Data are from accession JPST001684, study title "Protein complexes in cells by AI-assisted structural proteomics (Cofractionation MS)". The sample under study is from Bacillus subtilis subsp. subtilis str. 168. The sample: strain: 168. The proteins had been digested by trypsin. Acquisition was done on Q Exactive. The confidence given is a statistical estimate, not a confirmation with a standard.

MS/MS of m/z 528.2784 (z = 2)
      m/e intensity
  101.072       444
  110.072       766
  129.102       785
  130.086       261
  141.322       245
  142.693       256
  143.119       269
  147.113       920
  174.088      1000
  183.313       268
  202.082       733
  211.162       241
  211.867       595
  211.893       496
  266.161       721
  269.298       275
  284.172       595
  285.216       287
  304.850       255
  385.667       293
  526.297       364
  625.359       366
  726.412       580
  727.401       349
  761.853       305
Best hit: NSQTVEIHK
How sure: 0.99
Theoretical neutral mass: 1054.5407 Da | Precursor error: +1.4 ppm | Share of listed intensity explained: 65% | Bonds covered: 6 of 8 | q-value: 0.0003 | Source protein: N-acetylmuramic acid 6-phosphate etherase (murQ, Q45582) | Residues: 16-24 | Measured neutral mass: 1054.542 Da
Peak annotations: 101.07: immonium Q, 110.07: immonium H, 129.10: y1-H2O, 130.09: y1-NH3, 147.11: y1, 174.09: a2, 202.08: b2, 266.16: y2-H2O, 284.17: y2, 526.30: y4, 625.36: y5, 726.41: y6